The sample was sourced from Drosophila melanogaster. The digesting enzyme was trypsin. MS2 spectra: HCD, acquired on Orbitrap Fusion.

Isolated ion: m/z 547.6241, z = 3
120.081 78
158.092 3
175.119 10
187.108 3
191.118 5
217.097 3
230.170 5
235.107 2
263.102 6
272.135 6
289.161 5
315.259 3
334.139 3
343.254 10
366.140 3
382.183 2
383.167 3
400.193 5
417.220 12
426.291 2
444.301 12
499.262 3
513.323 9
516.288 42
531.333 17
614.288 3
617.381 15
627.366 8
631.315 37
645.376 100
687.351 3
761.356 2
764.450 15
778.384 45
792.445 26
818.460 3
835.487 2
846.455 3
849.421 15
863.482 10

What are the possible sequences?
(tmt)-LTSNFAFDVQNR
P(correct): 0.99

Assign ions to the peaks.
175.119 = y1 | 289.161 = y2 | 417.220 = y3 | 516.288 = y4 | 631.315 = y5 | 778.384 = y6 | 849.421 = y7 | 343.254 = b1 | 444.301 = b2 | 531.333 = b3 | 645.376 = b4 | 792.445 = b5 | 863.482 = b6 | 158.092 = y1-NH3 | 272.135 = y2-NH3 | 400.193 = y3-NH3 | 499.262 = y4-NH3 | 614.288 = y5-NH3 | 761.356 = y6-NH3 | 426.291 = b2-H2O | 513.323 = b3-H2O | 627.366 = b4-H2O | 846.455 = b6-NH3 | 315.259 = a1 | 617.381 = a4 | 764.450 = a5 | 835.487 = a6 | 235.107 = internal-FD-CO | 263.102 = internal-FD | 334.139 = internal-AFD | 120.081 = Imm-F | 230.170 = intact tag

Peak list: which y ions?
y1, y2, y3, y4, y5, y6 and y7.

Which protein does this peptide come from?
Uncharacterized protein, isoform L (Dmel\CG1674, H9XVM9), residues 609 to 620; the same sequence is also encoded elsewhere (other genes: 1).

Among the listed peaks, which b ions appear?
b1, b2, b3, b4, b5 and b6.